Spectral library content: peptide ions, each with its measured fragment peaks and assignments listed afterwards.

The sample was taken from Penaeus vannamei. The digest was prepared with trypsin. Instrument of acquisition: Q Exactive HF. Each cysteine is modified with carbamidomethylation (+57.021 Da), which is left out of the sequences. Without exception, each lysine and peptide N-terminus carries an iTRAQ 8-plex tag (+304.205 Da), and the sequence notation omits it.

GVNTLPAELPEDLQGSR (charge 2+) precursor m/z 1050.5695
#1 picco 110.071: 184
#2 picco 136.076: 141
#3 picco 141.093: 142
#4 picco 143.101: 187
#5 picco 145.100: 300
#6 picco 147.110: 132
#7 picco 163.111: 155
#8 picco 175.119: 280 "y1"
#9 picco 201.182: 549
#10 picco 203.183: 201
#11 picco 219.192: 379
#12 picco 221.194: 138
#13 picco 289.161: 153
#14 picco 305.209: 189
#15 picco 362.231: 663 "b1"
#16 picco 418.294: 139
#17 picco 433.307: 290 "a2"
#18 picco 451.314: 145
#19 picco 461.300: 484 "b2"
#20 picco 560.314: 794 "y5"
#21 picco 575.343: 390 "b3"
#22 picco 632.373: 154
#23 picco 648.396: 118 "a4"
#24 picco 658.384: 246 "b4-H2O"
#25 picco 675.336: 144 "y6"
#26 picco 676.392: 513 "b4"
#27 picco 745.452: 127
#28 picco 761.483: 205 "a5"
#29 picco 771.465: 191 "b5-H2O"
#30 picco 789.476: 667 "b5"
#31 picco 901.436: 308 "y8"
#32 picco 1014.522: 220 "y9"
#33 picco 1042.058: 149 "prec-NH3^2"
#34 picco 1086.611: 127 "b8"
#35 picco 1311.653: 999 "y12"
#36 picco 1424.731: 130 "y13"
#37 picco 1639.832: 145 "y15"
#38 picco 1795.931: 248
#39 picco 1796.910: 237
#40 picco 1797.881: 117
Certainty: 99%

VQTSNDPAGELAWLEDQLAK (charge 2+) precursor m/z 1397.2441
#1 picco 139.087: 171
#2 picco 141.093: 371
#3 picco 147.110: 337
#4 picco 149.117: 154
#5 picco 157.097: 86
#6 picco 159.092: 103 "imm(W)"
#7 picco 159.104: 95
#8 picco 203.184: 380
#9 picco 205.190: 210
#10 picco 221.194: 278
#11 picco 223.201: 143
#12 picco 253.079: 105
#13 picco 258.091: 83
#14 picco 305.206: 256
#15 picco 376.282: 106 "a1"
#16 picco 404.275: 746 "b1"
#17 picco 451.312: 587 "y1"
#18 picco 522.351: 293 "y2"
#19 picco 532.337: 348 "b2"
#20 picco 615.372: 62 "b3-H2O"
#21 picco 633.382: 120 "b3"
#22 picco 635.439: 111 "y3"
#23 picco 652.322: 86
#24 picco 720.418: 63 "b4"
#25 picco 746.467: 117 "y4-NH3"
#26 picco 763.494: 214 "y4"
#27 picco 834.460: 121 "b5"
#28 picco 878.520: 119 "y5"
#29 picco 932.464: 76 "b6-NH3"
#30 picco 949.484: 999 "b6"
#31 picco 1007.561: 88 "y6"
#32 picco 1117.573: 87 "b8"
#33 picco 1120.650: 103 "y7"
#34 picco 1303.637: 102 "b10"
#35 picco 1306.726: 94 "y8"
#36 picco 1353.794: 59
#37 picco 1388.740: 69 "prec-NH3^2"
#38 picco 1416.725: 75 "b11"
#39 picco 1487.761: 135 "b12"
#40 picco 1845.009: 172 "y14"
Certainty: 99%

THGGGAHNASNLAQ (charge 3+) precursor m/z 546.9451
#1 picco 110.071: 292 "imm(H)"
#2 picco 130.050: 789 "y1-NH3"
#3 picco 141.093: 194
#4 picco 143.099: 226
#5 picco 145.099: 236
#6 picco 147.076: 999 "y1"
#7 picco 147.109: 232
#8 picco 159.104: 235
#9 picco 160.087: 139
#10 picco 163.111: 137
#11 picco 201.183: 362
#12 picco 203.184: 304
#13 picco 218.113: 336 "y2"
#14 picco 219.193: 394
#15 picco 221.194: 271
#16 picco 305.209: 221 "whole tag"
#17 picco 346.178: 192
#18 picco 369.857: 289
#19 picco 392.866: 185
#20 picco 398.868: 152
#21 picco 406.257: 141 "b1"
#22 picco 418.585: 179
#23 picco 430.881: 163
#24 picco 431.210: 166
#25 picco 436.881: 212
#26 picco 447.745: 190
#27 picco 461.741: 298 "b7^2"
#28 picco 507.817: 380
#29 picco 508.263: 184
#30 picco 514.321: 250
#31 picco 518.764: 656 "b8^2"
#32 picco 519.257: 238
#33 picco 525.307: 249 "b2-H2O"
#34 picco 554.282: 450 "b9^2"
#35 picco 588.791: 257 "b10-H2O^2"
#36 picco 597.797: 147 "b10^2"
#37 picco 645.814: 317 "b11-H2O^2"
#38 picco 654.820: 765 "b11^2"
#39 picco 785.418: 156 "b6"
#40 picco 789.442: 151
Certainty: 99%

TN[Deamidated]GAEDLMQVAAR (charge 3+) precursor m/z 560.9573
#1 picco 104.053: 257 "imm(M)"
#2 picco 110.071: 354
#3 picco 136.076: 328
#4 picco 141.093: 187
#5 picco 143.099: 321
#6 picco 145.100: 454
#7 picco 158.080: 199
#8 picco 160.088: 208
#9 picco 163.097: 172
#10 picco 163.111: 201
#11 picco 175.119: 395 "y1"
#12 picco 201.182: 754
#13 picco 203.183: 222
#14 picco 205.190: 220
#15 picco 219.192: 999
#16 picco 221.194: 253
#17 picco 223.201: 178
#18 picco 243.134: 210
#19 picco 253.079: 780
#20 picco 305.209: 503
#21 picco 317.194: 217 "y3"
#22 picco 323.221: 771
#23 picco 376.245: 215
#24 picco 404.278: 206
#25 picco 416.261: 319 "y4"
#26 picco 420.234: 168
#27 picco 433.267: 367
#28 picco 451.314: 975
#29 picco 461.302: 168
#30 picco 521.287: 217 "b2"
#31 picco 544.322: 513 "y5"
#32 picco 546.354: 628
#33 picco 565.361: 182
#34 picco 578.306: 249 "b3"
#35 picco 615.367: 210
#36 picco 652.399: 209
#37 picco 659.437: 424
#38 picco 675.359: 342 "y6"
#39 picco 716.407: 243
#40 picco 893.414: 449 "b6"
Certainty: 98%

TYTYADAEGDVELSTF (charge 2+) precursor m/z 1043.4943
#1 picco 110.072: 738
#2 picco 136.076: 529 "imm(Y)"
#3 picco 139.086: 254
#4 picco 141.093: 540
#5 picco 147.110: 551
#6 picco 159.091: 394
#7 picco 159.104: 240
#8 picco 166.086: 245 "y1"
#9 picco 175.119: 508
#10 picco 187.107: 240
#11 picco 189.088: 217
#12 picco 201.181: 326
#13 picco 203.183: 695
#14 picco 205.190: 310
#15 picco 221.194: 580
#16 picco 229.117: 328
#17 picco 232.141: 285
#18 picco 253.079: 999
#19 picco 305.207: 458
#20 picco 306.155: 275
#21 picco 316.150: 401
#22 picco 323.217: 280
#23 picco 404.277: 292
#24 picco 406.253: 238 "b1"
#25 picco 426.766: 396
#26 picco 451.314: 473
#27 picco 497.238: 252
#28 picco 550.338: 307
#29 picco 613.352: 472
#30 picco 670.368: 334 "b3"
#31 picco 705.365: 435
#32 picco 727.410: 433
#33 picco 833.432: 357 "b4"
#34 picco 904.464: 350 "b5"
#35 picco 1015.595: 499
#36 picco 1019.494: 599 "b6"
#37 picco 1090.527: 348 "b7"
#38 picco 1091.549: 240
#39 picco 1391.619: 501 "b10"
#40 picco 1511.813: 299
Certainty: 99%